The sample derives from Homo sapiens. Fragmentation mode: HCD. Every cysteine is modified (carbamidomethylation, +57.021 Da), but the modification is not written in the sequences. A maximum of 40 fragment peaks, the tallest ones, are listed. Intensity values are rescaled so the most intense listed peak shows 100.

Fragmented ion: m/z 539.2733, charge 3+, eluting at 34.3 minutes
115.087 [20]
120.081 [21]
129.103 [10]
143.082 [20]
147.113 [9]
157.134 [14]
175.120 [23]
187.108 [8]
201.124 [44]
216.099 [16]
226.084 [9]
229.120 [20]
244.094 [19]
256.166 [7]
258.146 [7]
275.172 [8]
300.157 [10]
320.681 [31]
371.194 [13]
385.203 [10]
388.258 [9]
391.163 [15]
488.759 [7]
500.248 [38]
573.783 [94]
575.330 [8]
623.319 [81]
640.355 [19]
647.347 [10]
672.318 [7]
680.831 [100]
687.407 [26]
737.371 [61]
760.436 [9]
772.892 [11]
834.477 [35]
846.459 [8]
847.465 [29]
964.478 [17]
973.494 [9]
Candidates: {"AALDVFTEEPPRDR": "99%"}
Formula: C70H110N20O24
Calculated mass: 1614.8002 Da
Explained intensity: 69%
Bonds covered: 9 of 13
Protein: D-3-phosphoglycerate dehydrogenase (PHGDH, O43175)
Protein positions: 257-270
Species: Homo sapiens
Neutral mass: 1614.798 Da
Residues the ladder does not order: T7-E8, P10-D13
Marked peaks: a2 (115.087); Imm-F (120.081); b2 (143.082); y1 (175.120); internal LD-28 (201.124); internal LD (229.120); b3 (256.166); internal ALD (300.157); y5^2 (320.681); b4 (371.194); y6^2 (385.203); y8^2 (500.248); y9^2 (573.783); y10^2 (623.319); y5 (640.355); y11-17^2 (672.318); y11^2 (680.831); y12^2 (737.371); y13^2 (772.892)